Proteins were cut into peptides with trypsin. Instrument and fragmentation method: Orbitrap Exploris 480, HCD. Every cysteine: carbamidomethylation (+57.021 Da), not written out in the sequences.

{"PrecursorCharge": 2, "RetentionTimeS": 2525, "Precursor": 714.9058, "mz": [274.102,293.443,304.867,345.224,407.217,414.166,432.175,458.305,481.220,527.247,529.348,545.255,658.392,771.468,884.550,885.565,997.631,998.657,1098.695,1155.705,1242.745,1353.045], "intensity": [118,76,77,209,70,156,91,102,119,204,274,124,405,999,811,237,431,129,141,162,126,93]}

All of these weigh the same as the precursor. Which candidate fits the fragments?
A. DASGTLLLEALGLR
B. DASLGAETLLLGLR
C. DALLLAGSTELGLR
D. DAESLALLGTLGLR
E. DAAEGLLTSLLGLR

A, DASGTLLLEALGLR. The counts of b and y ions that match are 13 for A, 5 for B, 3 for C, 3 for D and 3 for E.

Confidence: 99%
Fragment ions: 274.10: b(3) | 345.22: y(3) | 414.17: b(5)-18 | 432.18: b(5) | 458.31: y(4) | 527.25: b(6)-18 | 529.35: y(5) | 545.26: b(6) | 658.39: y(6) | 771.47: y(7) | 884.55: y(8) | 997.63: y(9) | 1098.70: y(10) | 1155.71: y(11) | 1242.75: y(12)